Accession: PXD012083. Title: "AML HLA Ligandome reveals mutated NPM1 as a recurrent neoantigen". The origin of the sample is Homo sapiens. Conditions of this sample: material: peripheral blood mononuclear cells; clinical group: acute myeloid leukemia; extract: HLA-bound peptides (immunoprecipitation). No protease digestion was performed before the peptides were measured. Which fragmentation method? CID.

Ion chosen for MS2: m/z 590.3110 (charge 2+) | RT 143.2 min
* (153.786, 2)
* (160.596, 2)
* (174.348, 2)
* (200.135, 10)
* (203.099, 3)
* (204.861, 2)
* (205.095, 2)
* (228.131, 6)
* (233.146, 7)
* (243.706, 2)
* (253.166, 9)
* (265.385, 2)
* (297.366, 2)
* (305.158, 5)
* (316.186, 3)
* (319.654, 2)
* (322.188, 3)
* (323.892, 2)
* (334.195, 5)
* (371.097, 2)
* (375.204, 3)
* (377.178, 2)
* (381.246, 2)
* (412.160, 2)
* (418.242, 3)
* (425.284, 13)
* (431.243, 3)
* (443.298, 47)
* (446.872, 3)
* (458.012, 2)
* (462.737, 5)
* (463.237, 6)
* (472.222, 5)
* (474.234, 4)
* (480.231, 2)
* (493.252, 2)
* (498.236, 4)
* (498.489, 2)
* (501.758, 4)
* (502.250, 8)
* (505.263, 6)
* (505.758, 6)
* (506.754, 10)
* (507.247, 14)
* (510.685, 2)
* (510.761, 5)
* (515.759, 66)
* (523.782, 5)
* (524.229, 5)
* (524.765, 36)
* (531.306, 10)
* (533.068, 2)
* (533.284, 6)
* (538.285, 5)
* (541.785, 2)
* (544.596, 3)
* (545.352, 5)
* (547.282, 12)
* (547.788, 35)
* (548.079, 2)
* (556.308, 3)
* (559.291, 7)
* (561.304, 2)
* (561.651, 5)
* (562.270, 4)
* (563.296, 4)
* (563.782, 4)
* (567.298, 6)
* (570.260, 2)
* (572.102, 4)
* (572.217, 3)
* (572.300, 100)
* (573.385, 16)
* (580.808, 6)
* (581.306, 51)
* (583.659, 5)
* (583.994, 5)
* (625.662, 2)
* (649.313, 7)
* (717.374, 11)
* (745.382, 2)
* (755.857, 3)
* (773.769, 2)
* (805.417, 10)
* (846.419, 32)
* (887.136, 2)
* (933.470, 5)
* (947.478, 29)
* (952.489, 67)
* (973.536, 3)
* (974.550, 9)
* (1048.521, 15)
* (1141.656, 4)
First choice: NIFRWETTI, very high
Elemental formula: C55H82N14O15 | Calculated monoisotopic mass: 1178.6084 Da | Precursor mass error: -0.8 ppm | Matched intensity: 44% | Bond coverage: 8 of 8 | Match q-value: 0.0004
Assignments:
* 952.49 = y7
* 515.76 = b8-H2O^2
* 581.31 = prec-H2O^2
* 524.77 = b8^2
* 846.42 = b6
* 947.48 = b7
* 1048.52 = b8
* 717.37 = b5
* 805.42 = y6
* 200.14 = a2
* 531.31 = b4
* 649.31 = y5
* 233.15 = y2
* 228.13 = b2
* 463.24 = y4
* 533.28 = y8^2
* 334.20 = y3
* 474.23 = b7^2
* 316.19 = y3-H2O
* 375.20 = b3